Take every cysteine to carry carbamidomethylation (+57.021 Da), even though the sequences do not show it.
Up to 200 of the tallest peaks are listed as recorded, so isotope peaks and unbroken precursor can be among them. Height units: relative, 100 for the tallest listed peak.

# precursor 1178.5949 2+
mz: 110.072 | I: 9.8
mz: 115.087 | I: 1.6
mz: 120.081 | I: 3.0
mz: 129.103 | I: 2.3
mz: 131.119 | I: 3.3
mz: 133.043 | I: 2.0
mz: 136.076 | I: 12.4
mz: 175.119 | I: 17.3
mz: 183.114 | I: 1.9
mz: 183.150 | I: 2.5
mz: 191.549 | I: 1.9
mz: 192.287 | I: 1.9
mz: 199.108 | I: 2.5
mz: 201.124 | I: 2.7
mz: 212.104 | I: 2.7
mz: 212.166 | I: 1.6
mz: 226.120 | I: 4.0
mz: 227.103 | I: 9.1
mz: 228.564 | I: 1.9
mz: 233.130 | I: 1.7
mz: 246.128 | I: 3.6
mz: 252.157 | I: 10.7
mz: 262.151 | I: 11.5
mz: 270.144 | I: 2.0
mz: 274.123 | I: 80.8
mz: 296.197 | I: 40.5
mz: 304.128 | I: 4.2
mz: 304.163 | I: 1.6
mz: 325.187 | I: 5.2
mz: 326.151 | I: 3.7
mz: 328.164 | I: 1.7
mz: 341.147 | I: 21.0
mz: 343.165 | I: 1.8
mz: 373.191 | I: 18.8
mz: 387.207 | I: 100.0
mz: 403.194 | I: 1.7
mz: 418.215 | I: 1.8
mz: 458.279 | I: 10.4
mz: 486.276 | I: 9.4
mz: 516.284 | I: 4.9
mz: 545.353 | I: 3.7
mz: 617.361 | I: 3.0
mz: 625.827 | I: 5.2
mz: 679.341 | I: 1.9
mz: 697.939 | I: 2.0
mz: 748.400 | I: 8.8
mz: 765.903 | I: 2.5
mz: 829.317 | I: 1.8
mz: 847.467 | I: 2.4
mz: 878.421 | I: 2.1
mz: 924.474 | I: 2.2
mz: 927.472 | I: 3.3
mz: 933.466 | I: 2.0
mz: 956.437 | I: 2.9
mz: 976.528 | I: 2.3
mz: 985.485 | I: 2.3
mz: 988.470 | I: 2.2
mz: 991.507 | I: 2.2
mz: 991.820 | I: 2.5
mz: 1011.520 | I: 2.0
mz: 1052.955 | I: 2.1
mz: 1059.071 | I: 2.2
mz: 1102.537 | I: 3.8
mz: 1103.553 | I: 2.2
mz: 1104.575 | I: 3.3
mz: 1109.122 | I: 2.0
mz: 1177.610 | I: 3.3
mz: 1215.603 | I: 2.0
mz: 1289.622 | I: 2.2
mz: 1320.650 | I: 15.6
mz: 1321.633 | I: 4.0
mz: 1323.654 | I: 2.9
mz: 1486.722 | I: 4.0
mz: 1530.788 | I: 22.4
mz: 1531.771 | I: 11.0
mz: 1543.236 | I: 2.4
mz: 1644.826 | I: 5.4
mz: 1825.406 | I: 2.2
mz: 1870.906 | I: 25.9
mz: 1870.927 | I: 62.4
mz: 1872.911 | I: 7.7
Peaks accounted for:
175.119,y1
304.163,y2
617.361,y5
748.400,y6
847.467,y7
976.528,y8
1104.575,y9
1320.650,y11
1530.788,y13
765.903,y13²⁺
1644.826,y14
1870.927,y16
274.123,b2
387.207,b3
486.276,b4
1215.603,y10-H2O
246.128,a2
458.279,a4
183.114,int(IS-H2O)
199.108,int(PE-CO)
201.124,int(IS)
212.104,int(NP)
227.103,int(PE)
325.187,int(NPI)
341.147,int(PEN)
373.191,int(CLV)
133.043,C(cam) immonium
Best match: ICLVPENPISEQEVMSLLER
Probability correct: 99%
Mods: only the fixed ones; Molecular formula: C101H170N26O34S2; Precursor error: -2.6 ppm; Share of listed intensity explained: 63%; Bond coverage: 13 of 19; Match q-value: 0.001; Source protein: ATP-dependent 6-phosphofructokinase (pfk, O15648); Taxon: Trypanosoma brucei; Observed mass: 2355.175 Da; Peptide ends: one end was not made by the enzyme

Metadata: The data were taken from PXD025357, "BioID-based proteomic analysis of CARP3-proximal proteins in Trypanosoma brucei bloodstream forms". The sample was taken from Trypanosoma brucei. The sample: material: cells; time: bloodstream form. Enzyme used for proteolysis: trypsin. Measurements were performed with Q Exactive as the instrument. Charge deconvolution was applied to those fragments whose charge was readable.